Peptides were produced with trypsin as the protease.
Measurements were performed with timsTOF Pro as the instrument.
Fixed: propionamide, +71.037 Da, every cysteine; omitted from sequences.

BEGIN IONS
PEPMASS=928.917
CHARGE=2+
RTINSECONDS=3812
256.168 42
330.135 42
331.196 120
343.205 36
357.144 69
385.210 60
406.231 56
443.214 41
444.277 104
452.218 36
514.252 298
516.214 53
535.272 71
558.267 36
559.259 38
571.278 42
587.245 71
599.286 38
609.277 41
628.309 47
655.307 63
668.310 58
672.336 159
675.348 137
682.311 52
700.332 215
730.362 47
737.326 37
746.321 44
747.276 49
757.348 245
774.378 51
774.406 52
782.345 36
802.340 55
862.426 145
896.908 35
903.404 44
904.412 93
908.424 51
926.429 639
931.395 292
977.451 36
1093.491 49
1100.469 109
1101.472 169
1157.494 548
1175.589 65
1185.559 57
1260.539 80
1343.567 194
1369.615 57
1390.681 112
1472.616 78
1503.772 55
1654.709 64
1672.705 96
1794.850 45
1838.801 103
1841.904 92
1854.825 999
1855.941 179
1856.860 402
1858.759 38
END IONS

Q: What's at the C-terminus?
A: The residue is lysine (K).

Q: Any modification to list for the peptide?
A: Yes. Modification list: oxidation on M11.

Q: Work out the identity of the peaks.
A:
406.23,y4+
535.27,y5+ +E
682.31,y6+ +M(+15.99)
926.43,y8+ +PF
1100.47,y9+ +C
1157.49,y10+ +G
1343.57,y11+ +W
1472.62,y12+ +E
1672.71,y14+ +AE
256.17,b3+ +ALA
385.21,b4+ +E
514.25,b5+ +E
700.33,b6+ +W
757.35,b7+ +G
931.40,b8+ +C
862.43,y8-CH4SO+
908.42,y8-H2O+
1093.49,y10-CH4SO+
1654.71,y14-H2O+
672.34,a6+
903.40,a8+
443.21,internal-LAEE

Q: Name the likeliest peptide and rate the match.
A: ALAEEWGCPFM(+15.99)ETSAK
Certainty: 99%

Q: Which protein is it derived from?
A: Ras-related protein Rap-2a (RAP2A, P10114), residues 133 to 148.

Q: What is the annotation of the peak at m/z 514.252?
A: Peak at m/z 514.252, assigned b5+: the first 5 residues (ALAEE), charge 1+.

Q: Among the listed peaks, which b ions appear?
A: b3, b4, b5, b6, b7 and b8.